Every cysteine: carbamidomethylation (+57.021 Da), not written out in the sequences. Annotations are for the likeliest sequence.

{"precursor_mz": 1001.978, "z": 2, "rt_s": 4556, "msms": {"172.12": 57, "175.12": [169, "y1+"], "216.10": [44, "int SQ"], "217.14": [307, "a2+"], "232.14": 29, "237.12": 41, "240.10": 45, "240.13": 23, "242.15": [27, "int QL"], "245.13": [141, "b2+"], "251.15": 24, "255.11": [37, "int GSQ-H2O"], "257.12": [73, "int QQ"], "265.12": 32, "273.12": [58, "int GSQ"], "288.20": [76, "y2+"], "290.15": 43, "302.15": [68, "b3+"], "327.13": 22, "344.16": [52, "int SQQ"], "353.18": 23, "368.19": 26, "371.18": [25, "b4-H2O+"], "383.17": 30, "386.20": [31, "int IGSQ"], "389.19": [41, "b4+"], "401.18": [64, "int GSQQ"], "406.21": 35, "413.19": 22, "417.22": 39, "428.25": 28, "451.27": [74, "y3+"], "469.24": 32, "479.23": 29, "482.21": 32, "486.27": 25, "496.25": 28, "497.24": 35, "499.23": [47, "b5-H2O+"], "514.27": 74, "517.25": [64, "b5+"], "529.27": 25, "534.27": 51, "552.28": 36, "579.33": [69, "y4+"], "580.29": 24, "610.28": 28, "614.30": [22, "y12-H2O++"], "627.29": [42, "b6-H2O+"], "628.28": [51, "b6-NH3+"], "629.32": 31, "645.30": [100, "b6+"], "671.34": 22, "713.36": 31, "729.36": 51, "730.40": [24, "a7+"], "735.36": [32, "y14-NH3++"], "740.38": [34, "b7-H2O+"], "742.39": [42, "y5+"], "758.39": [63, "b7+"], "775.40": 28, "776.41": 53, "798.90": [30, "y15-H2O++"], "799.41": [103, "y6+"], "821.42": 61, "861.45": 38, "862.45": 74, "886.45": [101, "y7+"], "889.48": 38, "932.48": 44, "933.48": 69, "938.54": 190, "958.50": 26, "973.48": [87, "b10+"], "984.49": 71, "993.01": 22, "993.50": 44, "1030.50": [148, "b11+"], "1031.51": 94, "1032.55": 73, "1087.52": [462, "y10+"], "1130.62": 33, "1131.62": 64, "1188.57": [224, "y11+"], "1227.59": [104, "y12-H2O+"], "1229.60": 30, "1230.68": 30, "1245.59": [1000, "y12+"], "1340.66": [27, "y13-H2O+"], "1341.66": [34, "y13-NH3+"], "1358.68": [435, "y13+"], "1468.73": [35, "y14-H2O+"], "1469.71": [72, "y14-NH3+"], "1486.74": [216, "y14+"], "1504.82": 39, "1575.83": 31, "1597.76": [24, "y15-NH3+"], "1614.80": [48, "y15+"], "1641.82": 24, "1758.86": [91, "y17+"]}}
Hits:
* MIGSQQLGTGGSSGYQYLR | 90%
Monoisotopic mass: 2001.9578 Da
Intensity explained: 69%
Backbone bonds with an ion: 17 of 18
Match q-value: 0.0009
From protein: Tryptophan 2,3-dioxygenase (A0A8R2AJR5)
Species: Bombyx mori
Observed mass: 2001.941 Da

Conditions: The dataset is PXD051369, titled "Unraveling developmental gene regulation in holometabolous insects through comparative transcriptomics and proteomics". Organism(s): Bombyx mori. Sample details: material: whole animal; time: pupa, day 3 post-pupation; stage: pupa. Enzyme used for proteolysis: trypsin. The instrument was Orbitrap Exploris 480, and the fragmentation method was HCD.